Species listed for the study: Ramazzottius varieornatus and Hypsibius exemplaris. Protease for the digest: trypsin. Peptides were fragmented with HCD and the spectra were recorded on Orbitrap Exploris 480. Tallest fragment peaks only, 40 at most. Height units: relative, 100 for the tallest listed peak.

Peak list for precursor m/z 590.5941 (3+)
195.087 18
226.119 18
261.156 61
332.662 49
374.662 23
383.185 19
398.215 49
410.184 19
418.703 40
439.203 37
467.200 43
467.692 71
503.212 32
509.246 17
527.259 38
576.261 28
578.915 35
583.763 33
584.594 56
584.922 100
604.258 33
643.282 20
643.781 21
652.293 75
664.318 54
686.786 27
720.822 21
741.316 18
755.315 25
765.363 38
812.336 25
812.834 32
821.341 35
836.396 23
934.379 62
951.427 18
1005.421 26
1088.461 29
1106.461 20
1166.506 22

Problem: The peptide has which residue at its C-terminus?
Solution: Lysine (K)

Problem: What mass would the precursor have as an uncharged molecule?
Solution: (m/z − 1.00728) × 3 = 1768.760 Da.

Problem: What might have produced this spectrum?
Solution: GGNTHHGSADATHEHNK
How sure: 99%

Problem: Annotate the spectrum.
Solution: 261.16 (y(2)) | 398.22 (y(3)) | 527.26 (y(4)) | 664.32 (y(5)) | 332.66 (y(5)(2+)) | 765.36 (y(6)) | 383.19 (y(6)(2+)) | 836.40 (y(7)) | 418.70 (y(7)(2+)) | 951.43 (y(8)) | 583.76 (y(11)(2+)) | 652.29 (y(12)(2+)) | 720.82 (y(13)(2+)) | 467.20 (b(5)) | 604.26 (b(6)) | 374.66 (b(8)(2+)) | 934.38 (b(10)) | 467.69 (b(10)(2+)) | 1005.42 (b(11)) | 503.21 (b(11)(2+)) | 1106.46 (b(12)) | 686.79 (b(14)(2+)) | 755.32 (b(15)(2+)) | 812.34 (b(16)(2+)) | 509.25 (y(4)-H2O) | 643.78 (y(12)-NH3(2+)) | 1088.46 (b(12)-H2O) | 439.20 (a(5)) | 576.26 (a(6)) | 584.59 (precursor-H2O(3+)) | 584.92 (precursor-NH3(3+)) | 195.09 (internal HG) | 812.83 (b(16)(2+) M+1)

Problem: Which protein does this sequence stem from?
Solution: Uncharacterized protein (RvY_00942-1, A0A1D1UEJ7, Ramazzottius varieornatus), residues 221 to 237.

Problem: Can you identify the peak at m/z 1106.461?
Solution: The peak at m/z 1106.461 is b(12): the first 12 residues (GGNTHHGSADAT), charge 1+.